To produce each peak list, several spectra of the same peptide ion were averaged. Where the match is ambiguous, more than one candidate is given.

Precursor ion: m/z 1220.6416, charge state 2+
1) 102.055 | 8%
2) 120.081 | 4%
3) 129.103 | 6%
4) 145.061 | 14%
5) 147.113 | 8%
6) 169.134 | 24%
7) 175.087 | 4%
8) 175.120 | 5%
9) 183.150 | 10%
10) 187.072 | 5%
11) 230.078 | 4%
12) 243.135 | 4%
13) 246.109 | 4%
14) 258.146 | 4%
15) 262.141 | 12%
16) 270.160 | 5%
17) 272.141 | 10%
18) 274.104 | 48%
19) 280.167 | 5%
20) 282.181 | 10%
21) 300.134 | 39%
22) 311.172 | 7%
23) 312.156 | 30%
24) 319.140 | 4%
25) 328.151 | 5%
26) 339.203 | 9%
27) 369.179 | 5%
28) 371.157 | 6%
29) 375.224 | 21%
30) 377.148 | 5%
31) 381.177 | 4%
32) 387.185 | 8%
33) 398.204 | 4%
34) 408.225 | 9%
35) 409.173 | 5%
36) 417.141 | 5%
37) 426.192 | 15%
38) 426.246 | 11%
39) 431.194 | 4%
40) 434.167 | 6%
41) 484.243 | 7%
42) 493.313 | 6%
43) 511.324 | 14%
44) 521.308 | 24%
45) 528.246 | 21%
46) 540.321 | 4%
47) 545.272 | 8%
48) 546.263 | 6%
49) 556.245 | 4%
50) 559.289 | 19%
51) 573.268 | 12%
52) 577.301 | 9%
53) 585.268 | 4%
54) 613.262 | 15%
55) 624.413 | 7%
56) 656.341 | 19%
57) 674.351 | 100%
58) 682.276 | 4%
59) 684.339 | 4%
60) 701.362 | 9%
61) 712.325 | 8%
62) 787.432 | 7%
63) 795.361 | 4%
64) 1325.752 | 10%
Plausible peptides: {"SGELPVDNFGVPLAGSLIPW(ox)IDK": "99%"}
PTMs: oxidation on W20
Elemental formula: C113H174N26O34
Calculated monoisotopic mass: 2439.2686 Da
Share of listed intensity explained: 67%
Source protein: Aspartate-semialdehyde dehydrogenase (asd, P0A9Q9)
Residues the ladder does not order: S1-G2, V6-V11, P12-L17
Matched peaks:
| m/z | ion |
|---|---|
| 102.055 | E immonium |
| 120.081 | F immonium |
| 129.103 | y1-H2O |
| 145.061 | b2 |
| 147.113 | y1 |
| 187.072 | internal GE |
| 230.078 | internal DN |
| 243.135 | internal EL |
| 246.109 | a3 |
| 258.146 | internal GSL |
| 262.141 | y2 |
| 272.141 | internal PW(ox)-CO |
| 274.104 | b3 |
| 282.181 | internal PLA |
| 300.134 | internal PW(ox) |
| 312.156 | internal PVD |
| 319.140 | internal NFG |
| 339.203 | internal PLAG |
| 369.179 | b4-H2O |
| 375.224 | y3 |
| 377.148 | internal DNF |
| 387.185 | b4 |
| 431.194 | internal W(ox)ID |
| 434.167 | internal DNFG |
| 484.243 | b5 |
| 528.246 | internal PW(ox)ID |
| 559.289 | y4-H2O |
| 573.268 | internal PVDNF |
| 577.301 | y4 |
| 656.341 | y5-H2O |
| 674.351 | y5 |
| 787.432 | y6 |
| 795.361 | b8-NH3 |
| 1325.752 | y12 |

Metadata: The biological source of the sample is Escherichia coli. Fragmentation used: HCD.